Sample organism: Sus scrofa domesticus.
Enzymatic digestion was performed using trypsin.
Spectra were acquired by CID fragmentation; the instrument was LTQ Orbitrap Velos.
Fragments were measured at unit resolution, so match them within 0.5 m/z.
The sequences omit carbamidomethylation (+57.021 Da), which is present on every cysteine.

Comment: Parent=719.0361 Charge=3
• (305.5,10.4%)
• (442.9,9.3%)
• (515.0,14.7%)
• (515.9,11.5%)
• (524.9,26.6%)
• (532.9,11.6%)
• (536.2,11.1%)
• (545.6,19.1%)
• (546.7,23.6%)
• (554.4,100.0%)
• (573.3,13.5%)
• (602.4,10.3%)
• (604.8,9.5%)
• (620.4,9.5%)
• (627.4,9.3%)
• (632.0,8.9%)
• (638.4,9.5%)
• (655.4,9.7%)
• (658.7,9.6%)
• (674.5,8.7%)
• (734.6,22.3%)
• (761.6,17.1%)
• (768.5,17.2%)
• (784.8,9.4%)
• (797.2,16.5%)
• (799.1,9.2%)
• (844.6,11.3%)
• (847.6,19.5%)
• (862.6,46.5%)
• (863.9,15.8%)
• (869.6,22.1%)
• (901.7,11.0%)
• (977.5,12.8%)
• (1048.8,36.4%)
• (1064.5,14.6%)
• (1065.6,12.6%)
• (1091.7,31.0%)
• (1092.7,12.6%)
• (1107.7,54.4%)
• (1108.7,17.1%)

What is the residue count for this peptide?
18 residues.

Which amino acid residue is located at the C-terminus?
Lysine, symbol K.

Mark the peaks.
* 524.9 = b9++
* 554.4 = y9++
* 573.3 = b10++ or b5
* 620.4 = y5
* 674.5 = b6
* 734.6 = y6
* 761.6 = b7
* 768.5 = b13++
* 844.6 = b8-H2O
* 847.6 = y7
* 862.6 = b8
* 869.6 = b14++
* 1048.8 = b9
* 1107.7 = y9
* 1108.7 = y9 13C

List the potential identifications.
{"RPGVYTSTWPYLNW(ox)IASK": "90%"}

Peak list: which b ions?
b6, b7, b8, b9, b13 and b14.

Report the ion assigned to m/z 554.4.
m/z 554.4 = y9++; the last 9 residues (PYLNWIASK), charge 2+.